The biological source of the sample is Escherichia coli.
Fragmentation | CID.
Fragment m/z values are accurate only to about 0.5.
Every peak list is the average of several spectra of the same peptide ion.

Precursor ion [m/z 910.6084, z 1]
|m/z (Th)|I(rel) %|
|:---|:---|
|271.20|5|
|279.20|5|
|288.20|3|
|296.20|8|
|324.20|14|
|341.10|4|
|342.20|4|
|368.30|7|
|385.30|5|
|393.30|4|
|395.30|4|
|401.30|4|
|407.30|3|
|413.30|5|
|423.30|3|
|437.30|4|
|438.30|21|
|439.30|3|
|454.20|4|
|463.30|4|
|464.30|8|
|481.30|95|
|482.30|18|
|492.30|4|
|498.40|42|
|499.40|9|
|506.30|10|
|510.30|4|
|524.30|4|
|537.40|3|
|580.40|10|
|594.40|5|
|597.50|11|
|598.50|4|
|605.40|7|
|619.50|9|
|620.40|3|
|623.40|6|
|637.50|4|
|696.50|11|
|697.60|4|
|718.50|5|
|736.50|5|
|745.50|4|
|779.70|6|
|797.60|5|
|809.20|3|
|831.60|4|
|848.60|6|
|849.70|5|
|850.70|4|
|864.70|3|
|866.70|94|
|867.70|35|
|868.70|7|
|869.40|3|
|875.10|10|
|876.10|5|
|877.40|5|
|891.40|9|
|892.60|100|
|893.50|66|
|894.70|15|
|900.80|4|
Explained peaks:
481.30 y4-NH3
482.30 y4-NH3 M+1
498.40 y4
499.40 y4 M+1
580.40 y5-NH3
597.50 y5
598.50 y5 M+1
696.50 y6
697.60 y6 M+1
892.60 parent-H2O
Rank 1: ITVVPILR (firm)
Modifications: none
Chemical formula: C43H79N11O10
Source protein: Uracil phosphoribosyltransferase (upp, P0A8F0)
Organism: Escherichia coli